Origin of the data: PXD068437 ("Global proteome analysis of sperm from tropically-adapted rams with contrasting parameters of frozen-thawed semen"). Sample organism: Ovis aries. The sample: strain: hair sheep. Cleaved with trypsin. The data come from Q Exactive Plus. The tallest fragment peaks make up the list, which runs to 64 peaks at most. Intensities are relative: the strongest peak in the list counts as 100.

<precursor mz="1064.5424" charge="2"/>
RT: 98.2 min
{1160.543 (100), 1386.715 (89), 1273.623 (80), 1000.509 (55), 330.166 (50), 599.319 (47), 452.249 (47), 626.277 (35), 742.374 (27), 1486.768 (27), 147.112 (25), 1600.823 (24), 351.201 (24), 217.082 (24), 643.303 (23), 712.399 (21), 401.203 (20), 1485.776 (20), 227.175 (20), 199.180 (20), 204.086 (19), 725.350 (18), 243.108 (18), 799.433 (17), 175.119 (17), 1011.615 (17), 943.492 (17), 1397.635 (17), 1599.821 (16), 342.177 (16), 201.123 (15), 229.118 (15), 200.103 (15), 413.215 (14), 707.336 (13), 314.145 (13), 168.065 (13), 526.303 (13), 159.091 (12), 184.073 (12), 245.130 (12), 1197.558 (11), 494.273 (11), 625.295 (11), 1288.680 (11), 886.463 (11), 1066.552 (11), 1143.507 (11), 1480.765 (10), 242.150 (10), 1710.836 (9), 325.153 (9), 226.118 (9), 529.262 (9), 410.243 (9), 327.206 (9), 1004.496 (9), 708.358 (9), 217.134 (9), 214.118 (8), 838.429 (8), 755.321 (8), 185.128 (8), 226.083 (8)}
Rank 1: TDLAQNVLLC[+57.0215]GGSSLFTGFK, 99%
PTMs: carbamidomethylation on C10
Theoretical neutral mass: 2127.0670 Da
Explained intensity: 78%
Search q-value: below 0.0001
Neutral mass: 2127.070 Da
Annotated peaks:
y(1)	147.112
y(3)	351.201
y(4)	452.249
y(5)	599.319
y(6)	712.399
y(7)	799.433
y(8)	886.463
y(9)	943.492
y(10)	1000.509
y(11)	1160.543
y(12)	1273.623
y(13)	1386.715
y(14)	1485.776
y(15)	1599.821
b(2)	217.082
b(3)	330.166
b(4)	401.203
b(5)	529.262
b(6)	643.303
b(7)	742.374
y(11)-NH3	1143.507
y(16)-NH3	1710.836
b(6)-H2O	625.295
b(6)-NH3	626.277
b(7)-NH3	725.350
b(8)-NH3	838.429
internal-LA	185.128
internal-LL-CO	199.180
internal-AQ	200.103
internal-SL	201.123
internal-NV	214.118
internal-LL	227.175
internal-DL	229.118
internal-QN	243.108
internal-AQN	314.145
internal-QNV	342.177
internal-AQNV	413.215
y(14) iso1	1486.768
y(15) iso1	1600.823